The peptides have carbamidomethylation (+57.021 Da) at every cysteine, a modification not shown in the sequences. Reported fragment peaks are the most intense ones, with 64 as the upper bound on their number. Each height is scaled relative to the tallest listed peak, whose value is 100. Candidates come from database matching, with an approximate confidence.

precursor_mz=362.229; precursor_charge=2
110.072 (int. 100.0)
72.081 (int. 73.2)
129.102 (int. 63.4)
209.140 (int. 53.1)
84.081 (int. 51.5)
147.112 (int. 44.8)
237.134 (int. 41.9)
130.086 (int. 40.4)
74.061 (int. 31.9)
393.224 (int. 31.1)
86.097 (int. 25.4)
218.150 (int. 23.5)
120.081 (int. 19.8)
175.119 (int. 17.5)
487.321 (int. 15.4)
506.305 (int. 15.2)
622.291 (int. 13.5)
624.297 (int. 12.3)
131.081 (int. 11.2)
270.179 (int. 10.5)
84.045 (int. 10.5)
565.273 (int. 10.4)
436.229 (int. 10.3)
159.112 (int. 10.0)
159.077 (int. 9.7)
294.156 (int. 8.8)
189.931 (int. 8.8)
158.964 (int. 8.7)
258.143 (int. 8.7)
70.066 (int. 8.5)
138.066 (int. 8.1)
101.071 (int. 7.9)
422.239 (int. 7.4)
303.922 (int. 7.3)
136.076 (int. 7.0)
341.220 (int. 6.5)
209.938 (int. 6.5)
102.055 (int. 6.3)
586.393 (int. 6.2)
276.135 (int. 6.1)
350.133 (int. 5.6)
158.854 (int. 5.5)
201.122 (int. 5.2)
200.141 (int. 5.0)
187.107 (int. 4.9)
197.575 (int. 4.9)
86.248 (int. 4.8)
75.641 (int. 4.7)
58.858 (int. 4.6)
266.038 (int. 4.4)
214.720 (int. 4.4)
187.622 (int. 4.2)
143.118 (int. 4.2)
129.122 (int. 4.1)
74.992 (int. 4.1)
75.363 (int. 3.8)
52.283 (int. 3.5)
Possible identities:
- HVGVLAK 0.99
PTMs: none
Calculated mass: 722.4439 Da
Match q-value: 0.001
Organism: Aspergillus brasiliensis
Neutral mass: 722.443 Da
Fragment ions: 72.081 is V immonium, 84.081 is K-NH3 immonium, 86.097 is L/I immonium, 110.072 is H immonium, 129.102 is y1-H2O, 130.086 is y1-NH3, 147.112 is y1, 201.122 is y2-NH3, 209.140 is a2, 218.150 is y2, 237.134 is b2, 270.179 is int(GVL), 294.156 is b3, 341.220 is int(GVLA), 393.224 is b4, 487.321 is y5, 506.305 is b5, 586.393 is y6

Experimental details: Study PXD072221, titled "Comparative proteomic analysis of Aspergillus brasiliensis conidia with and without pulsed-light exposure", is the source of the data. The sample was obtained from Aspergillus brasiliensis CBS 101740. The protease used was trypsin. The instrument was Q Exactive HF.